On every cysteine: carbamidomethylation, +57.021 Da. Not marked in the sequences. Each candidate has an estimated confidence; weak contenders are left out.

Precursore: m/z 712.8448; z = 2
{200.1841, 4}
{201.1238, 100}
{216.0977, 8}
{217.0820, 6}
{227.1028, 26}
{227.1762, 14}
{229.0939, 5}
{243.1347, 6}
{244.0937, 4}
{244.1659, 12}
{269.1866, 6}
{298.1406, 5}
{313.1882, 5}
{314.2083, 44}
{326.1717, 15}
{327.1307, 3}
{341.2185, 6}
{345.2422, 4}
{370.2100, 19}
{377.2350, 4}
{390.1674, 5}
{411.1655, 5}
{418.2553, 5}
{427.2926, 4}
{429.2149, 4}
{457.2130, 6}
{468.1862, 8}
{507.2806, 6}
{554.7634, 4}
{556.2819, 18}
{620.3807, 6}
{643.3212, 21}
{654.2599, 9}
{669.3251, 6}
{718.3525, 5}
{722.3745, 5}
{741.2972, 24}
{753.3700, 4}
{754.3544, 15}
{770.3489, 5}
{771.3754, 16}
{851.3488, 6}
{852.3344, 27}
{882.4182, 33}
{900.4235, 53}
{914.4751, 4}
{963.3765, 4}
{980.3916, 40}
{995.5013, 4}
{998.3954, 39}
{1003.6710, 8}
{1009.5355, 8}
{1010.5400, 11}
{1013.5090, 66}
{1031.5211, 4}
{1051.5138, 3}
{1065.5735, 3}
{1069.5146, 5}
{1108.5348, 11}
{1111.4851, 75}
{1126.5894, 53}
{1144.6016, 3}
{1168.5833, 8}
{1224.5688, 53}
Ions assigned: 201.1238 = b2; 1111.4851 = y9; 1013.5090 = y9-H3PO4; 900.4235 = y8-H3PO4; 1126.5894 = y10-H3PO4; 1224.5688 = y10; 314.2083 = b3; 980.3916 = y8-H2O; 998.3954 = y8; 852.3344 = y7-NH3; 741.2972 = y6; 643.3212 = y6-H3PO4; 370.2100 = y4-H3PO4; 771.3754 = y7-H3PO4; 227.1762 = internal II; 244.1659 = y2; 654.2599 = y5; 216.0977 = internal QS; 468.1862 = y4; 851.3488 = y7-H2O; 243.1347 = internal IE; 411.1655 = y3; 313.1882 = y3-H3PO4; 427.2926 = b4
Candidates: {"TVIIEQSWGS[Phospho]PK": "99%"}
Chemical formula: C61H98N15O22P
Calculated monoisotopic mass: 1423.6748 Da
Cleavages seen: 8 of 11
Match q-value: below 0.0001

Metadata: Species sampled: Homo sapiens. Protease for the digest: trypsin. Instrument = Q Exactive HF-X. Multiply charged fragments may be listed at their singly charged m/z, since the data were charge-deconvoluted.